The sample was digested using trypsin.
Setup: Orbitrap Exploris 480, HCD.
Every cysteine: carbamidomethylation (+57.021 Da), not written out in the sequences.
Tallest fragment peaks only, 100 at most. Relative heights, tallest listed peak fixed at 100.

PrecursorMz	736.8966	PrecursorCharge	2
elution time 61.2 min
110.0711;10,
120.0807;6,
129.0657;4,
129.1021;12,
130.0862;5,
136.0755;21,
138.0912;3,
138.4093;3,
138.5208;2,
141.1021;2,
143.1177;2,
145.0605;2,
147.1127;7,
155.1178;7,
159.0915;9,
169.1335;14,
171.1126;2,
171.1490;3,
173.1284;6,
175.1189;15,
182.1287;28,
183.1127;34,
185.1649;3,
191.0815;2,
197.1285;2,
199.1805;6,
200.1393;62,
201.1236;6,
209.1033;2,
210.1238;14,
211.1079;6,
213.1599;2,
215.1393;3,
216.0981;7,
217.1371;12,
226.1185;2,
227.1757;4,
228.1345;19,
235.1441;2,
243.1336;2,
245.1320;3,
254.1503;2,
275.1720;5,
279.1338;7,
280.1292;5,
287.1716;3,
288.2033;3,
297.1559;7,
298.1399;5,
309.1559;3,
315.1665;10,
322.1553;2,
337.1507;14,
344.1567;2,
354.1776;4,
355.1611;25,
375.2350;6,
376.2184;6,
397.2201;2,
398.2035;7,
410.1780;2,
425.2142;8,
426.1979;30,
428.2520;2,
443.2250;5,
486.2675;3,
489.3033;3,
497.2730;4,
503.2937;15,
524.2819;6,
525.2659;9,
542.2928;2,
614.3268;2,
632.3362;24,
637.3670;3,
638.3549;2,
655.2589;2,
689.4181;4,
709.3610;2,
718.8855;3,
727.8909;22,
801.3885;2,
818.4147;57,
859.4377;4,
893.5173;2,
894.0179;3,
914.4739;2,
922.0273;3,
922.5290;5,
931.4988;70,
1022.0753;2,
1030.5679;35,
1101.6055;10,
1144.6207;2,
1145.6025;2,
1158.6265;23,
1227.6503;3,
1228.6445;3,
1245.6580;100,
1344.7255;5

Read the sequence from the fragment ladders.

The precursor, m/z 736.8966 with charge state 2+, has neutral mass 1471.779 Da.

y fragments, read from the C-terminus, starting with one water and one proton (19.018):
y1 175.1189: +156.1011 = R
y2 288.2033: +113.0844 = L/I
y3 375.2350: +87.0317 = S
y4 503.2937: +128.0587 = Q
y5 632.3362: +129.0425 = E
y6 818.4147: +186.0785 = W
y7 931.4988: +113.0841 = L/I
y8 1030.5679: +99.0691 = V
y9 1101.6055: +71.0376 = A
y10 1158.6265: +57.0210 = G
y11 1245.6580: +87.0315 = S
y12 1344.7255: +99.0675 = V
How far from the last y ion to MH+? 128.06 = Q

Series: b; read from: N-terminus; start: a proton (1.007):
b2 228.1345: +227.1272 = perhaps A + R, or L/I + N, or Q + V (order unknown)
b3 315.1665: +87.0320 = S
b(n) 443.2250: +128.0585 = perhaps Q, or A + G (order unknown)
b(n) 542.2928: +99.0678 = V

The spectrum is assigned to QVSGAVLWEQSIR, calculated mass 1471.778 Da. Note that the steps do not separate L from I.

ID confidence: very strong, 99%
Labelled peaks:
y1 175.1189
y2 288.2033
y3 375.2350
y4 503.2937
y5 632.3362
y6 818.4147
y7 931.4988
y8 1030.5679
y9 1101.6055
y10 1158.6265
y11 1245.6580
y12 1344.7255
b2 228.1345
b3 315.1665
b5 443.2250
b6 542.2928
y4-NH3 486.2675
y5-H2O 614.3268
y6-NH3 801.3885
y7-NH3 914.4739
y11-H2O 1227.6503
b2-H2O 210.1238
b2-NH3 211.1079
b3-H2O 297.1559
b3-NH3 298.1399
b4-H2O 354.1776
b4-NH3 355.1611
b5-H2O 425.2142
b5-NH3 426.1979
b6-H2O 524.2819
b6-NH3 525.2659
b7-H2O 637.3670
b7-NH3 638.3549
a2 200.1393
a3 287.1716
parent-H2O²⁺ 727.8909
GA internal 129.0657
AV-CO internal 143.1177
SG internal 145.0605
AV internal 171.1126
SI-CO internal 173.1284
SI-H2O internal 183.1127
VL-CO internal 185.1649
SI internal 201.1236
VL internal 213.1599
QS internal 216.0981
imm W 159.0915
y11-H2O+i 1228.6445
Probably co-isolated: IMNGTHNMAQGPAMSRKEALLSLLTGAK [z=4] - y1 147.1127, b2 245.1320, y3 275.1720, y4 376.2184, y5 489.3033, y7 689.4181